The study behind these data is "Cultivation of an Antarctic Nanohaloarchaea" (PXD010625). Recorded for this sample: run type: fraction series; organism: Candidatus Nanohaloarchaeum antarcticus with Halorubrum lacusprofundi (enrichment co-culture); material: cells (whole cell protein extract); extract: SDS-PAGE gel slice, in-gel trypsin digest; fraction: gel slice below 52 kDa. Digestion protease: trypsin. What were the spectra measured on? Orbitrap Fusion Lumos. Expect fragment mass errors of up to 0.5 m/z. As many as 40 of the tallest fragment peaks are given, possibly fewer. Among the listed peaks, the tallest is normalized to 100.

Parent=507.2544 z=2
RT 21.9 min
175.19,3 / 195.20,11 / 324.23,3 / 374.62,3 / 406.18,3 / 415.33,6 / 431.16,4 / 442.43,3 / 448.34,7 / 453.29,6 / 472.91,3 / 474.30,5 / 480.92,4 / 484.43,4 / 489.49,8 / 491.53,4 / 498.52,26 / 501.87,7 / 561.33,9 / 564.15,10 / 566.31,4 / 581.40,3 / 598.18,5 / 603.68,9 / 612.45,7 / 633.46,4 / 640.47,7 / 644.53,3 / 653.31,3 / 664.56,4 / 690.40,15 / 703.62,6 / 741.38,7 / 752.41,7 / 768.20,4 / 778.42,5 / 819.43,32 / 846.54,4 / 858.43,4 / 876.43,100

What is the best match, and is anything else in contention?
HGEELSVSR
P(correct): 0.99
Other possibilities: none close

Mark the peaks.
876.43 -> y8, 819.43 -> y7, 498.52 -> prec-H2O^2, 690.40 -> y6, 195.20 -> b2, 561.33 -> y5, 448.34 -> y4, 752.41 -> b7, 453.29 -> b4, 858.43 -> y8-H2O, 431.16 -> y4-NH3, 566.31 -> b5, 653.31 -> b6, 175.19 -> y1, 324.23 -> b3

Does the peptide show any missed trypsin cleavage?
No.

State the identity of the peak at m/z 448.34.
m/z 448.34 represents y4, namely the last 4 residues (SVSR), charge 1+.